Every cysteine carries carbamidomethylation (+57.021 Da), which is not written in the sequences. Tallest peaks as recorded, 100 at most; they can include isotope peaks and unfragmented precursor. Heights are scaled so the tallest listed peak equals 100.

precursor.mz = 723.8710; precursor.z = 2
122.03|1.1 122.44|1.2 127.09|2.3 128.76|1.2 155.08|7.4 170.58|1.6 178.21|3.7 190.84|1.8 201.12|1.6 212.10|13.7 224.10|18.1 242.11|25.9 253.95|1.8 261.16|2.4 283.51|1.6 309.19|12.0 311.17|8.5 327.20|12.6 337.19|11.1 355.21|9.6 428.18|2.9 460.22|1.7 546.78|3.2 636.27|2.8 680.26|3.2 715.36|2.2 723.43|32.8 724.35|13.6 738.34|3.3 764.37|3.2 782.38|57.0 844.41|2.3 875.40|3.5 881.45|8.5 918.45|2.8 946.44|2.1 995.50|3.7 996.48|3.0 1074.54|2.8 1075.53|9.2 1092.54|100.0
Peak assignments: 355.21 [y3 +HAK], 782.38 [y7], 881.45 [y8 +V], 995.50 [y9 +N], 546.78 [y10++ +P], 155.08 [b2 +GP], 242.11 [b3 +S], 1092.54 [b11], 201.12 [y2-NH3], 764.37 [y7-H2O], 1075.53 [y10-NH3], 224.10 [b3-H2O], 337.19 [b4-H2O], 1074.54 [b11-H2O], 127.09 [a2], 715.36 [precursor-NH3++], 212.10 [internal PN], 311.17 [internal PNV], 428.18 [internal PTND], 636.27 [internal PTNDHA]
Peptide call: GPSLPNVPTNDHAK 99%
Formula: C62H99N19O21; Backbone bonds with an ion: 7 of 13; Residues whose order the peaks leave open: G1-P2, P8-D11, H12-K14

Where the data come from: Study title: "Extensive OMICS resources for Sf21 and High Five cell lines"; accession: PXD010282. Species in the dataset: Spodoptera frugiperda and Trichoplusia ni. Conditions of this sample: strain: High Five; material: cells; extract: tryptic peptides, high pH reversed-phase prefractionated; method: MaxQuant Andromeda peak list, HCD FTMS. Digestion of the proteins employed trypsin. Multiply charged fragments may be listed at their singly charged m/z, since the data were charge-deconvoluted.